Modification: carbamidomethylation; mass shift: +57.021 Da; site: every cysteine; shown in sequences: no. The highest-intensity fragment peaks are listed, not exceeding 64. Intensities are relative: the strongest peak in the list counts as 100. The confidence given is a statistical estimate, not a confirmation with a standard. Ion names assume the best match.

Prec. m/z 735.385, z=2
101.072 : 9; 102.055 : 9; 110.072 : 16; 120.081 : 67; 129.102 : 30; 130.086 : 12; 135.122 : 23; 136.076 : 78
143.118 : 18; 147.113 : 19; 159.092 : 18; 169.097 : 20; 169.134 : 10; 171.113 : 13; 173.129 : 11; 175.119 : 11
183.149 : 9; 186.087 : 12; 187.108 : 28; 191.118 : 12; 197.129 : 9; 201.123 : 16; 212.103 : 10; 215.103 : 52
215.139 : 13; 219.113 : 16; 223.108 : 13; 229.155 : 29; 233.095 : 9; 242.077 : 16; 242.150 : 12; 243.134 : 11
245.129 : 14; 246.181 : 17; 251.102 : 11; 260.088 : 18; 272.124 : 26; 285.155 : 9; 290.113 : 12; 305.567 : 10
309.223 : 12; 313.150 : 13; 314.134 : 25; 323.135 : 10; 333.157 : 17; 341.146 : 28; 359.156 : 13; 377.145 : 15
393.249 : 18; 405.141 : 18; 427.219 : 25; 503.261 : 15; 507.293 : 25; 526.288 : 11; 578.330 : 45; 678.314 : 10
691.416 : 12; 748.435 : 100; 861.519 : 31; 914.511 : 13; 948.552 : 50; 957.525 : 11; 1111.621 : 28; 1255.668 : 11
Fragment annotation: immonium F at 120.081; y1-H2O at 129.102; y1-NH3 at 130.086; immonium Y at 136.076; internal-IG-CO at 143.118; y1 at 147.113; internal-IG at 171.113; internal-SI-CO at 173.129; internal-AN at 186.087; a2 at 187.108; internal-SI at 201.123; b2 at 215.103; internal-SY-CO at 223.108; y2-NH3 at 229.155; internal-DGS-H2O at 242.077; internal-GIA at 242.150; y2 at 246.181; internal-SY at 251.102; internal-DGS at 260.088; b3 at 272.124; internal-ANF at 333.157; b4-H2O at 341.146; b4 at 359.156; y3 at 393.249; y4 at 507.293; y5 at 578.330; y6 at 691.416; y7 at 748.435; y8 at 861.519; y9 at 948.552; y10 at 1111.621; y12 at 1255.668
Peptide: VDGSYSIGIANFVK (99%)
Chemical formula: C67H104N16O21
Matched intensity: 67%
Cleavages seen: 12 of 13
Protein's organism: Mus musculus
Neutral mass: 1468.755 Da
Peptide ends: one end was not made by the enzyme

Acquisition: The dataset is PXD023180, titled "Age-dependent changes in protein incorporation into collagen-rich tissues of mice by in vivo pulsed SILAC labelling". Derived from Mus musculus. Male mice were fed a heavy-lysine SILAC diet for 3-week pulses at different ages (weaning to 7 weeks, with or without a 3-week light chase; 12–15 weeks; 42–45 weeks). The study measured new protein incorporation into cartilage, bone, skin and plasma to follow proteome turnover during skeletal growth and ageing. Protein digestion was performed with trypsin. Fragmented using HCD.